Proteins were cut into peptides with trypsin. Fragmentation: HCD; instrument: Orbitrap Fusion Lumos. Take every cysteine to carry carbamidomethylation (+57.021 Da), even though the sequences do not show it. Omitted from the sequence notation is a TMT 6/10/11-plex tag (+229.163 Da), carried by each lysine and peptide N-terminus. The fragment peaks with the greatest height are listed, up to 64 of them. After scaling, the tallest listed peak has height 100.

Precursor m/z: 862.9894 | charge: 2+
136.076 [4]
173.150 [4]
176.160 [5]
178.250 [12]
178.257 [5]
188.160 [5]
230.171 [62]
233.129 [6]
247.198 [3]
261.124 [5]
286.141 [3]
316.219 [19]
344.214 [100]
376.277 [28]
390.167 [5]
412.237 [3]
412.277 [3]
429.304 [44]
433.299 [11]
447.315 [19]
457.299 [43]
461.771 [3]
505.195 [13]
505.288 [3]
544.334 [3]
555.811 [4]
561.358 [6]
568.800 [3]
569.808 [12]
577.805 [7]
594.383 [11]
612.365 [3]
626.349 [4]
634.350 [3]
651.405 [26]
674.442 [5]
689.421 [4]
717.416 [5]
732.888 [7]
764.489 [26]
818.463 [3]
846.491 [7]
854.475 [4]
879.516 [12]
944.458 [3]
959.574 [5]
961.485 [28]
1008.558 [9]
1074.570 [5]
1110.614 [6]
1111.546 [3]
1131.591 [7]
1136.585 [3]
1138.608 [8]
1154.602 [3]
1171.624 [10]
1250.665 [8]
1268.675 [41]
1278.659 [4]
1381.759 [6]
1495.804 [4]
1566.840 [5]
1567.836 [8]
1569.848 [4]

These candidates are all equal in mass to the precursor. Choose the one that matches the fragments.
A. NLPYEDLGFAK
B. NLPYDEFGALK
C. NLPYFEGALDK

A, sequence NLPYEDLGFAK. How many b and y ions match? 17 for A, 10 for B and 8 for C.

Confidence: 99%
Marked peaks:
mz,ion
136.08,imm Y
230.17,cleaved tag
233.13,internal PY-CO
261.12,internal PY
286.14,internal DLG
316.22,a1
344.21,b1
376.28,y1
390.17,internal PYE
429.30,a2
447.32,y2
457.30,b2
505.20,internal PYED
577.81,y8-NH3^2
594.38,y3
651.41,y4
689.42,a4
717.42,b4
764.49,y5
854.48,precursor-NH3^2
879.52,y6
944.46,b6-NH3
961.49,b6
1008.56,y7
1074.57,b7
1131.59,b8
1154.60,y8-NH3
1171.62,y8
1250.67,y9-H2O
1268.68,y9
1278.66,b9
1381.76,y10